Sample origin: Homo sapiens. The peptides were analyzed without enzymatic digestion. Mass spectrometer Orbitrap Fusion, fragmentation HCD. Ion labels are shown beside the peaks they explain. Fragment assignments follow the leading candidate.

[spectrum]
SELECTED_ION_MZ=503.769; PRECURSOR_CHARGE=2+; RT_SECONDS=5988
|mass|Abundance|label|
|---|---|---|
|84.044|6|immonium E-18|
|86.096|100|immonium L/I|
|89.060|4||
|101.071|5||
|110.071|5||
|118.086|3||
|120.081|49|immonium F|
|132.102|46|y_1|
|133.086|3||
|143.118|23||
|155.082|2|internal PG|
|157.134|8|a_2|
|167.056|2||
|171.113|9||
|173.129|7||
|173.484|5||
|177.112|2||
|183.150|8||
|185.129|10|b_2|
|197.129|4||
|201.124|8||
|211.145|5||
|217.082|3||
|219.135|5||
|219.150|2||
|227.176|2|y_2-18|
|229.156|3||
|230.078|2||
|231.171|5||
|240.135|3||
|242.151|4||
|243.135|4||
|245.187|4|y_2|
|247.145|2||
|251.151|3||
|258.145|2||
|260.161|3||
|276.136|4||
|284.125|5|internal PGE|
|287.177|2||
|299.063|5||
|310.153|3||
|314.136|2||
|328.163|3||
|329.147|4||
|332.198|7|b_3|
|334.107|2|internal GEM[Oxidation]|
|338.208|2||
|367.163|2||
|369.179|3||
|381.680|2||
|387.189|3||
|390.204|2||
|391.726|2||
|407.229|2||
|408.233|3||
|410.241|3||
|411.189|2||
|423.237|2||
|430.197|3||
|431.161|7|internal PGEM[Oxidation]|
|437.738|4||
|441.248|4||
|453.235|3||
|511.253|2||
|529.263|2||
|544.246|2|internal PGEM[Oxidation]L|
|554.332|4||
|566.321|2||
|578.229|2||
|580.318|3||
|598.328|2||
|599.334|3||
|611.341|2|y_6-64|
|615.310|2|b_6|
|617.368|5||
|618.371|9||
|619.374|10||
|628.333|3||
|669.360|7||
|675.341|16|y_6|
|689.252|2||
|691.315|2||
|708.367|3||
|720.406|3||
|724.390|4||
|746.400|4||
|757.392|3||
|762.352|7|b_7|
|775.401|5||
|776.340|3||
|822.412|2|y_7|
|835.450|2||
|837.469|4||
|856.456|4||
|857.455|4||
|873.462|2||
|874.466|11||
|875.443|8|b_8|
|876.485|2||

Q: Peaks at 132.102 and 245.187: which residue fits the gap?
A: Observed difference: 113.085. Matching residue: leucine or isoleucine (L/I). Residue mass: 113.084.

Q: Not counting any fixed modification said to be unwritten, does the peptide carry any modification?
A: Yes, as follows: oxidation on M7.

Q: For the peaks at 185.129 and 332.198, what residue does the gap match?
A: The interval measures 147.069 and matches phenylalanine (F), residue mass 147.068.

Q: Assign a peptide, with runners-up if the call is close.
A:
  LAFPGEM[Oxidation]LL	95%
Apparently also in the isolation window: GLSEPIFQL, charge 2, m/z 502.28; its peaks: b_2 171.113, b_3 258.145, y_2 260.161, b_4 387.189, y_3 407.229, y_5 617.368